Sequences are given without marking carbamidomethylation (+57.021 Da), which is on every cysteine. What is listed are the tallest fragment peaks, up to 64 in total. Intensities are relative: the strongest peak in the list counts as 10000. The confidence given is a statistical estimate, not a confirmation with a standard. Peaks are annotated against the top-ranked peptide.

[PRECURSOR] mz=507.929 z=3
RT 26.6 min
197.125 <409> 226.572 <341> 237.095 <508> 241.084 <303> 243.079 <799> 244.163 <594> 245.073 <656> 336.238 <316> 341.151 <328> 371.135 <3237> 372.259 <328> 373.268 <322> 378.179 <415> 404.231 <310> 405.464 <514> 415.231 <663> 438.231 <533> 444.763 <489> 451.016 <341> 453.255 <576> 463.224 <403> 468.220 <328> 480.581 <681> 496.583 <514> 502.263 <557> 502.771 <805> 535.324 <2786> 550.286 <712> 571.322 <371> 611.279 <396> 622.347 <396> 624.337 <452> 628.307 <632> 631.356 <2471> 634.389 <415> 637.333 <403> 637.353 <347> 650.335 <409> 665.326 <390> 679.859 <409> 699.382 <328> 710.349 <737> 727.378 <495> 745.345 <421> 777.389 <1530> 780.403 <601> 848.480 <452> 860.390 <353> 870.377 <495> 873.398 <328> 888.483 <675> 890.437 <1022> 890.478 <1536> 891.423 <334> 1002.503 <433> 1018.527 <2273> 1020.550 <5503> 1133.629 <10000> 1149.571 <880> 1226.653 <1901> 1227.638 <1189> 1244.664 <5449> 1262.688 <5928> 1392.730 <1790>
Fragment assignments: y2 +PK (244.16) | y3 +K (372.26) | y4 +Y (535.32) | y5 +V (634.39) | y7²⁺ +RD (453.26) | y8 +D (1020.55) | y9 +L (1133.63) | y10²⁺ +Q (631.36) | y11 +M (1392.73) | y7-NH3 (888.48) | y10-NH3 (1244.66) | y10-H2O²⁺ (622.35) | b2-H2O (243.08) | b3-H2O (371.14) | b6-H2O²⁺ (378.18) | b7-H2O (870.38) | p-NH3³⁺ (502.26)
Candidate peptides: {"EMQLDRDVYKPK": "firm, 99%"}
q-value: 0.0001
Order not shown by the fragments: R6-D7, P11-K12

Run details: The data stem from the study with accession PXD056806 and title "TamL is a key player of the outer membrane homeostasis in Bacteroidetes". Sample: Flavobacterium johnsoniae. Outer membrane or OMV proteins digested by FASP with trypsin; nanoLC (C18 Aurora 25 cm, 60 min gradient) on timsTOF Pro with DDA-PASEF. Sample conditions: medium: CYE medium. Proteins were digested with trypsin. Which instrument? timsTOF Pro.